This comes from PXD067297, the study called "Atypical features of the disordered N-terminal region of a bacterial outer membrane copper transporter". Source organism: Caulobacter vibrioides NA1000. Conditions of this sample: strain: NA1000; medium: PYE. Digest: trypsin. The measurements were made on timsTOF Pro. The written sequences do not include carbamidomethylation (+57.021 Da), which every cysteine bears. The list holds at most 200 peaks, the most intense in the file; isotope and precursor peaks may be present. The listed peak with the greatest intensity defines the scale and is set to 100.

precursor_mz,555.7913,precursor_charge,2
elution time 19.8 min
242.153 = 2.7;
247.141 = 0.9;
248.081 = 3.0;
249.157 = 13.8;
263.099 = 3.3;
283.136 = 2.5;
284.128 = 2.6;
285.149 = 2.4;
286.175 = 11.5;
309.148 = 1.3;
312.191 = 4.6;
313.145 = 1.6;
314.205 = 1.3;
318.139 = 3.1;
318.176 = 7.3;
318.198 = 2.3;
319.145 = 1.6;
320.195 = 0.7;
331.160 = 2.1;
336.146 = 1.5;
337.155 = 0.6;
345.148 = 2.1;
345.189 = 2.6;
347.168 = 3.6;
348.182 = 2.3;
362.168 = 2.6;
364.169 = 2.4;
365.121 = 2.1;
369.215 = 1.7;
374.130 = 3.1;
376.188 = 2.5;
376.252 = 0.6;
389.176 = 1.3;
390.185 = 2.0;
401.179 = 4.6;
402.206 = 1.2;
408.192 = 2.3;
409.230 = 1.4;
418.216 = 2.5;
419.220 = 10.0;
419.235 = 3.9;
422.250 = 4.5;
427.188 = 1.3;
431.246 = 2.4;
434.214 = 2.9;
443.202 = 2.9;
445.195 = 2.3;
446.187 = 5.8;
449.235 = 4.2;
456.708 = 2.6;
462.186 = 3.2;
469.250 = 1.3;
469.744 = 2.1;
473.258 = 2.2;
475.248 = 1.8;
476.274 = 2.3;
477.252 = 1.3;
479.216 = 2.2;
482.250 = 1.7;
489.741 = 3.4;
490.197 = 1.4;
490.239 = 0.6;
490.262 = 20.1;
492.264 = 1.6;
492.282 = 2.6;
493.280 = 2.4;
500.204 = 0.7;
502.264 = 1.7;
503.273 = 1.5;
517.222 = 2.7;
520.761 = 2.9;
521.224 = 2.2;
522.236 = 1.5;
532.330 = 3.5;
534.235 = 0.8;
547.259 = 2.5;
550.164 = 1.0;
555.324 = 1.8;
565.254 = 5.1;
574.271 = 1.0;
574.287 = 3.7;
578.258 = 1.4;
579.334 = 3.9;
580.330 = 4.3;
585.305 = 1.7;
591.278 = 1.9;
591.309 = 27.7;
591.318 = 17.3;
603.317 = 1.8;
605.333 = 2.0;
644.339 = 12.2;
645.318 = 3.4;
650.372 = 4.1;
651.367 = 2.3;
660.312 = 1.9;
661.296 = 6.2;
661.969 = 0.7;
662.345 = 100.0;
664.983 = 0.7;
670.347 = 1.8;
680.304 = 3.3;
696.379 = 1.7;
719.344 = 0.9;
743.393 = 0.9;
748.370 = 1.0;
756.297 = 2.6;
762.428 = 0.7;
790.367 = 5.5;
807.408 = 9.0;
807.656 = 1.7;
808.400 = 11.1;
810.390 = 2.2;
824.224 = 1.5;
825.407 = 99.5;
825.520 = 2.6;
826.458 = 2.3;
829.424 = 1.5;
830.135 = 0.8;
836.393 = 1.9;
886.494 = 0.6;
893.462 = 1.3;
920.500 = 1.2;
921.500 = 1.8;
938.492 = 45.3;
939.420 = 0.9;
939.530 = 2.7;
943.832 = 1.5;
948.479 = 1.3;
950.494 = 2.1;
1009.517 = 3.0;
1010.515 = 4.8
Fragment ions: 662.345 y7, 825.407 y8, 938.492 y9, 591.309 y6, 490.262 y5, 644.339 y7-H2O, 286.175 b3, 419.220 y4, 318.176 y3, 449.235 b4, 574.287 y6-NH3, 645.318 y7-NH3, 1009.517 y10, 331.160 TATG internal, 469.744 y9++, 603.317 b6-H2O, 502.264 b5-H2O
Peptide: TAIYATATGNK (99%)
Precursor error: -3.3 ppm
Explained intensity: 55%
Bond coverage: 8 of 10
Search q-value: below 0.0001
Species: Caulobacter vibrioides
Neutral mass: 1109.568 Da